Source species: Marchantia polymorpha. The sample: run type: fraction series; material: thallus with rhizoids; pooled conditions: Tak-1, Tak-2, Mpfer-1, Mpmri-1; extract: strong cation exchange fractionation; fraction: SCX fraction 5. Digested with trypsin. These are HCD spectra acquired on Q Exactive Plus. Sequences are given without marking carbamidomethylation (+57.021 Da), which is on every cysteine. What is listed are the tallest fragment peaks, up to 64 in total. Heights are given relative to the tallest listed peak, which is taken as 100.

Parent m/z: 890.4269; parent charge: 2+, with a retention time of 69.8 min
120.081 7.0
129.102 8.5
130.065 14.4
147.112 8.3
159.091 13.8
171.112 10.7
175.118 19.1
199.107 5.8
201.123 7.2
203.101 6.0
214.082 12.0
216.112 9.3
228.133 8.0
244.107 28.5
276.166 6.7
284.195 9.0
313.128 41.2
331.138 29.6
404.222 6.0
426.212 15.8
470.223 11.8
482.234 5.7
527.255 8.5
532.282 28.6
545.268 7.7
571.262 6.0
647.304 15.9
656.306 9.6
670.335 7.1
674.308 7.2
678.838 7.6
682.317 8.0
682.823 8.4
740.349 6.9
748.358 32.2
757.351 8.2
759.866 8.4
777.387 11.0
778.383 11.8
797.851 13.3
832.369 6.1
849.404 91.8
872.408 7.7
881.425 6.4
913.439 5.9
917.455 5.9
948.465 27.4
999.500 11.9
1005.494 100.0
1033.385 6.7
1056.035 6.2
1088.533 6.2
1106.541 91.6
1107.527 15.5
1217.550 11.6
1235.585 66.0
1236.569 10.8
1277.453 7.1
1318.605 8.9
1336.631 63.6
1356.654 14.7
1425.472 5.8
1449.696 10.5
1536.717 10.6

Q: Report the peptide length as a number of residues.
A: Residues: 16.

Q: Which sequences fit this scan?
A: GWSLTETGVTTDQQTR
Certainty: secure

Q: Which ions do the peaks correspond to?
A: 1005.494: y(9), 849.404: y(7), 1106.541: y(10), 1235.585: y(11), 1336.631: y(12), 313.128: b(3)-18, 748.358: y(6), 331.138: b(3), 532.282: y(4), 244.107: b(2), 948.465: y(8), 175.118: y(1), 647.304: y(5), 426.212: b(4)-18, 159.091: imm W, 1449.696: y(13), 656.306: b(6)-18, 216.112: a(2), 1318.605: y(12)-18, 527.255: b(5)-18, 759.866: y(14)-18^2, 757.351: b(7)-18, 545.268: b(5), 201.123: SL internal, 674.308: b(6), 276.166: y(2), 881.425: p-18^2, 1088.533: y(10)-18, 404.222: y(3), 203.101: TT internal, 913.439: b(9)-18